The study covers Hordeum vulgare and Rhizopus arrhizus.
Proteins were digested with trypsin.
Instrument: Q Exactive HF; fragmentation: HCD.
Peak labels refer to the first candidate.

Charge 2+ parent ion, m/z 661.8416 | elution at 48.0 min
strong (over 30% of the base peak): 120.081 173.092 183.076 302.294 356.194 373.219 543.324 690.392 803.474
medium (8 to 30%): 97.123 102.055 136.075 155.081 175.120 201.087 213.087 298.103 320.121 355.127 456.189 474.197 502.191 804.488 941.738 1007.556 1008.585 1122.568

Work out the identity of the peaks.
y1 +R 175.12 | y3 +PT 373.22 | y5 +GI 543.32 | y6 +F 690.39 | y7 +L 803.47 | y9 +GF 1007.56 | b2 +EA 201.09 | y3-NH3 356.19 | b2-H2O 183.08 | b3-H2O 298.10 | b4-H2O 355.13 | b5-H2O 502.19 | a1 102.06 | a2 173.09 | DGF internal 320.12 | immonium F 120.08

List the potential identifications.
EADGFLFGIPTR
Chance of being right: 0.99

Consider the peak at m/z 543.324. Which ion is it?
m/z 543.324 is due to y5, that is, the last 5 residues (GIPTR), charge 1+.

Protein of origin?
Flavodoxin-like domain-containing protein (G6F51_000274, A0A9P7CHP9, Rhizopus oryzae), residues 69 to 80.

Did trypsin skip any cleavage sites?
None were missed.

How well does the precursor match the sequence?
Compared with the calculated m/z (661.8406), the error amounts to +1.5 ppm.